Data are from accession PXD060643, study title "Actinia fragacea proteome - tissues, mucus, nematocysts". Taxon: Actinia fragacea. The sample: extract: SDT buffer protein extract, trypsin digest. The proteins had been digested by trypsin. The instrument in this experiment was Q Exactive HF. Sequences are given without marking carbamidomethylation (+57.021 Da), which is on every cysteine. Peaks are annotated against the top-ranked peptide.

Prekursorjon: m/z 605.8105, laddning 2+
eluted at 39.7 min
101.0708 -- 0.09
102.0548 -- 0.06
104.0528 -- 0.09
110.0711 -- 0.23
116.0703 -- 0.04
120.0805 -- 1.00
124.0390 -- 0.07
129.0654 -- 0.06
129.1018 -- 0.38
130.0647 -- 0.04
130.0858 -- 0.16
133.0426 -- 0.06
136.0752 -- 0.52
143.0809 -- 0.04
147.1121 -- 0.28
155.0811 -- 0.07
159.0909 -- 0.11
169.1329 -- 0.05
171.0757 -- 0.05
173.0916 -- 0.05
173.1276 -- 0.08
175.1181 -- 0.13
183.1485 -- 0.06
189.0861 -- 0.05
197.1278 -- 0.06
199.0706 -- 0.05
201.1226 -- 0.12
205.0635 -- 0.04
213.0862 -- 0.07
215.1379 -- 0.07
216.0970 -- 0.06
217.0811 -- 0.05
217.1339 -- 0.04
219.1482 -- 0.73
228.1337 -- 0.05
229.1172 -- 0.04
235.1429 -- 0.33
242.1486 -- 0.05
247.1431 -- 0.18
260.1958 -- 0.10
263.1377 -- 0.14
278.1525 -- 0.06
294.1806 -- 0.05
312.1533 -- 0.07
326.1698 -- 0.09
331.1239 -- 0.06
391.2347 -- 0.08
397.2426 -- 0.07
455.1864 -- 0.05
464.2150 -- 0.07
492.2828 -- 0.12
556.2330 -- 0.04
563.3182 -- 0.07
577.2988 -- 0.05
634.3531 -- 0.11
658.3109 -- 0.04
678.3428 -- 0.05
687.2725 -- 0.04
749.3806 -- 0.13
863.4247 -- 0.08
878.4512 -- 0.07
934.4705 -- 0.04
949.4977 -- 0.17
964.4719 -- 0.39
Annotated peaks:
m/z 147.1121: y1 +K
m/z 260.1958: y2 +L
m/z 391.2347: y3 +M
m/z 492.2828: y4 +T
m/z 563.3182: y5 +A
m/z 634.3531: y6 +A
m/z 749.3806: y7 +D
m/z 863.4247: y8 +N
m/z 964.4719: y9 +T
m/z 247.1431: b2 +FV
m/z 129.1018: y1-H2O
m/z 130.0858: y1-NH3
m/z 219.1482: a2
m/z 143.0809: internal AA
m/z 155.0811: internal AT-H2O
m/z 173.0916: internal AT
m/z 173.1276: internal VT-CO
m/z 201.1226: internal VT
m/z 216.0970: internal TN
m/z 331.1239: internal TND
m/z 104.0528: imm M
m/z 120.0805: imm F
Best hit: FVTNDAATMLK (very high, 99%)
Modifications: none | Elemental formula: C53H87N13O17S | Error: +0.1 ppm | Bond coverage: 9 of 10 | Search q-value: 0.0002 | Protein match: T-complex protein 1 subunit theta (LOC116290694, A0A6P8HB09) | Location: 63-73